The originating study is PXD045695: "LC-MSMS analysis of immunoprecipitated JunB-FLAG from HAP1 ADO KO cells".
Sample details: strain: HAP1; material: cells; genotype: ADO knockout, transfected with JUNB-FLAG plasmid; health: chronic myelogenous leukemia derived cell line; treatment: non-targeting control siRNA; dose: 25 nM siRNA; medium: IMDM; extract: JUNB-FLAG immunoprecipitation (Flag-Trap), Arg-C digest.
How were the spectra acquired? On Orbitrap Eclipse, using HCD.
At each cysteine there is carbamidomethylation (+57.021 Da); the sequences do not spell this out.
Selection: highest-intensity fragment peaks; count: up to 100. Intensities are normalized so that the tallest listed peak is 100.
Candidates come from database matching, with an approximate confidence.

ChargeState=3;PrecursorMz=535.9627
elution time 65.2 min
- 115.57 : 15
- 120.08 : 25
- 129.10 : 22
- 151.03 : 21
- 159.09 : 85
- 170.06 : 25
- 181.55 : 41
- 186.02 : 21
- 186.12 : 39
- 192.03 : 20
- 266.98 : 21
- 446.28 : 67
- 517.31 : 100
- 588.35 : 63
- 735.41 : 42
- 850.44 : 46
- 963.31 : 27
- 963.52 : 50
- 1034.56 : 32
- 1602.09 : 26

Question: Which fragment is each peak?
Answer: 120.08 imm(F), 159.09 imm(W), 186.12 int(GK), 446.28 y4, 517.31 y5, 588.35 y6, 735.41 y7, 850.44 y8, 963.52 y9, 1034.56 y10

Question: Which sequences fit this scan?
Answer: WSIGKAIDFAASLAR (almost certain)

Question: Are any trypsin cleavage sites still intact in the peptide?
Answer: 1; cleavage was missed after K5.